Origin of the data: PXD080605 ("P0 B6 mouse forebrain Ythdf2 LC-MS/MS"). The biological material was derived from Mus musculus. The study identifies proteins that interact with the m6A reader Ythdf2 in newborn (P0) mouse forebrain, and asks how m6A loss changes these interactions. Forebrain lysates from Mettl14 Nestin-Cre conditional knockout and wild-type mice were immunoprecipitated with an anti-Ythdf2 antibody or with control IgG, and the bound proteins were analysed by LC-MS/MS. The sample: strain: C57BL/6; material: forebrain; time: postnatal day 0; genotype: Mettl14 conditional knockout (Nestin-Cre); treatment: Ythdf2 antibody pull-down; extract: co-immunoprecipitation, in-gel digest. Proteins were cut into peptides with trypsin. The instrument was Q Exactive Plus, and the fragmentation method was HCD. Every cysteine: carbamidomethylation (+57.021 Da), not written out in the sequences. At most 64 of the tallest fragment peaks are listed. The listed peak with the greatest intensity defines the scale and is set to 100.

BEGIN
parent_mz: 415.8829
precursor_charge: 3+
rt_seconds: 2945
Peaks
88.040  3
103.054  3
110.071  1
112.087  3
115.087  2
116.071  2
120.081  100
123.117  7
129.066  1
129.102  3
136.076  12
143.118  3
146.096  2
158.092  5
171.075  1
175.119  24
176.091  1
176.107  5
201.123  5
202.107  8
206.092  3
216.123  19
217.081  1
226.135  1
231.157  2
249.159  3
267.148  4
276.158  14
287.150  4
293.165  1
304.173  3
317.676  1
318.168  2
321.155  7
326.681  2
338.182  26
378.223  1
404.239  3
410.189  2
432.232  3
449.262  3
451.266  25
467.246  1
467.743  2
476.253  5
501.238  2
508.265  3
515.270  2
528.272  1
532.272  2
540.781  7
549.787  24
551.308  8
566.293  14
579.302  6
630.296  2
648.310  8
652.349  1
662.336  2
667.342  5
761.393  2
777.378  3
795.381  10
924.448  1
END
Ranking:
- FFRGATDLYR | 0.99
Formula: C58H84N16O15
Error: -2.7 ppm
Bonds covered: 8 of 9
Protein match: Heparan sulfate 2-O-sulfotransferase 1 (Hs2st1, Q8R3H7)
Position in protein: 271-280
Organism: Mus musculus
Observed mass: 1244.627 Da
Order not fixed by the main ion series: R3-G4
Peak annotations: 88.040 (D immonium) | 112.087 (R-NH3 immonium) | 120.081 (F immonium) | 129.066 (internal GA) | 136.076 (Y immonium) | 158.092 (y1-NH3) | 175.119 (y1) | 217.081 (internal TD) | 226.135 (y3^2+) | 267.148 (a2) | 321.155 (y2-NH3) | 338.182 (y2) | 432.232 (internal FRGA) | 451.266 (y3) | 467.246 (y8-H2O^2+) | 467.743 (y8-NH3^2+) | 476.253 (y8^2+) | 508.265 (b4) | 540.781 (y9-H2O^2+) | 549.787 (y9^2+) | 551.308 (a5) | 566.293 (y4) | 579.302 (b5) | 662.336 (b6-H2O) | 667.342 (y5) | 795.381 (b7)